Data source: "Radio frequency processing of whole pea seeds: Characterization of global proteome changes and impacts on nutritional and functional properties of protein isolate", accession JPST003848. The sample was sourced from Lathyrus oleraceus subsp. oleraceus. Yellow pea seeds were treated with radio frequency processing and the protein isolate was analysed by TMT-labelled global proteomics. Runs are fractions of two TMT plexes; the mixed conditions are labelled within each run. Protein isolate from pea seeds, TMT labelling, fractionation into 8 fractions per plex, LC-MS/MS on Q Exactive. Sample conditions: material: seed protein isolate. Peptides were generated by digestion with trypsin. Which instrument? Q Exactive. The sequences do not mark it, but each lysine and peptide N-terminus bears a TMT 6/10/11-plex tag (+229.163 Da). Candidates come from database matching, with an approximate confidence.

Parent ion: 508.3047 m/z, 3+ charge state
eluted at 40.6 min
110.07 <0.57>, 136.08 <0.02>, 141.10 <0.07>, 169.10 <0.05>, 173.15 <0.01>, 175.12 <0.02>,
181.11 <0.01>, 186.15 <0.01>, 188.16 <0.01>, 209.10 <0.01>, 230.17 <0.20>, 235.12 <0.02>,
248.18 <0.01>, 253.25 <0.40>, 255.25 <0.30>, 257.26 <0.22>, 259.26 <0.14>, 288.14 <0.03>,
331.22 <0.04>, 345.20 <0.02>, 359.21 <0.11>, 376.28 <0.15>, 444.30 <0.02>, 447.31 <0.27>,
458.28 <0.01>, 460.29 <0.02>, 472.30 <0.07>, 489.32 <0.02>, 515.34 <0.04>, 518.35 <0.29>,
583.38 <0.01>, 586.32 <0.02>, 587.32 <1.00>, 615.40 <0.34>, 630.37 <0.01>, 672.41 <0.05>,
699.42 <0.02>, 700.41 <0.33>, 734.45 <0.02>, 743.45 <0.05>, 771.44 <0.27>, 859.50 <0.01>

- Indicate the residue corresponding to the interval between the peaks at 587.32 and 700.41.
  The gap comes to 113.09. The residue that fits is leucine or isoleucine (L/I), residue mass 113.08.

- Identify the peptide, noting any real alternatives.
  ELDIAHPAAK, secure

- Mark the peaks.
  376.28 y(1)
447.31 y(2)
518.35 y(3)
615.40 y(4)
359.21 b(1)
472.30 b(2)
587.32 b(3)
700.41 b(4)
771.44 b(5)
460.29 y(7)-NH3(2+)
331.22 a(1)
444.30 a(2)
672.41 a(4)
743.45 a(5)
141.10 PA-CO internal
169.10 PA internal
181.11 AH-CO internal
209.10 AH internal
235.12 HP internal
110.07 immonium H
230.17 whole tag

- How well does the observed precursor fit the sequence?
  The expected m/z is 508.3046, making the error +0.1 ppm.

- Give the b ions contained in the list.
  b1, b2, b3, b4 and b5.

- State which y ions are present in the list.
  y1, y2, y3 and y4.

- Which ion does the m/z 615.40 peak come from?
  m/z 615.40 is y(4): the last 4 residues (PAAK), charge 1+.